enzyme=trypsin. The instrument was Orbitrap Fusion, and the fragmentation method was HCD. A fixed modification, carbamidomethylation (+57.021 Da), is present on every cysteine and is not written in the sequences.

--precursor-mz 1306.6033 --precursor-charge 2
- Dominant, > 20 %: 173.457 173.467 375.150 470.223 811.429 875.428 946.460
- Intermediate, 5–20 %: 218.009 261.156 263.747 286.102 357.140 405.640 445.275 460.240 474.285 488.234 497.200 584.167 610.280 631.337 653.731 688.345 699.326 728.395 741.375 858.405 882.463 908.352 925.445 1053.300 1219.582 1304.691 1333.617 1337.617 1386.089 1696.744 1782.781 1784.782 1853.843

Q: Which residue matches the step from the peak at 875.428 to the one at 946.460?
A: The residue mass of alanine (A) is 71.037, which matches the gap of 71.032.

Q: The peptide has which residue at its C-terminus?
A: Lysine (K)

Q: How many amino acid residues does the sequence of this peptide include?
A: 25 amino acid residues.

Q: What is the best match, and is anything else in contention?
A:
- ASDTIISAASCTTNCLAPM[Oxidation]ADALNK (confidence 99%)

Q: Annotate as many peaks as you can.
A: 261.156 = y(2); 357.140 = b(4)-18; 375.150 = b(4); 445.275 = y(4); 460.240 = a(5); 470.223 = b(5)-18; 488.234 = b(5); 631.337 = y(6); 688.345 = b(7); 741.375 = b(8)-18; 811.429 = y(8)-64; 858.405 = y(8)-17; 875.428 = y(8); 882.463 = y(9)-64; 946.460 = y(9); 1219.582 = y(11); 1333.617 = y(12); 1782.781 = y(16); 1853.843 = y(17)